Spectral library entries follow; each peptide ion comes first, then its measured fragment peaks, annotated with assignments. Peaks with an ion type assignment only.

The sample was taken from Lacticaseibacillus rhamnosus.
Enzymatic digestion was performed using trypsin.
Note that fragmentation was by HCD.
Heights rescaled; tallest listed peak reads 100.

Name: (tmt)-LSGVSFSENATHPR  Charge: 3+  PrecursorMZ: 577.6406
110.071 14 imm H
120.081 100 imm F
175.120 6 y1
255.144 6 y2-NH3
272.172 49 y2
343.255 7 b1
403.699 10 y7-H2O++
409.232 11 y3
487.307 38 b3
510.279 21 y4
558.380 13 a4
581.315 20 y5
586.377 41 b4
655.396 38 b5-H2O
673.409 75 b5
678.332 7 y6-NH3
695.359 36 y6
802.467 11 b6-H2O
820.477 15 b6
824.402 20 y7
889.497 14 b7-H2O
894.407 11 y8-NH3
907.507 13 b7
911.434 41 y8
Confidence: near certain, 99%

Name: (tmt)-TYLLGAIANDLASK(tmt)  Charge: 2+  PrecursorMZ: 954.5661
230.170 54 intact tag
376.276 51 y1
494.284 75 b2
534.344 49 y3
607.362 93 b3
647.430 56 y4
720.449 94 b4
848.508 80 b6
947.533 60 y7
1060.616 55 y8
1131.656 50 y9
1188.678 100 y10
Confidence: near certain, 99%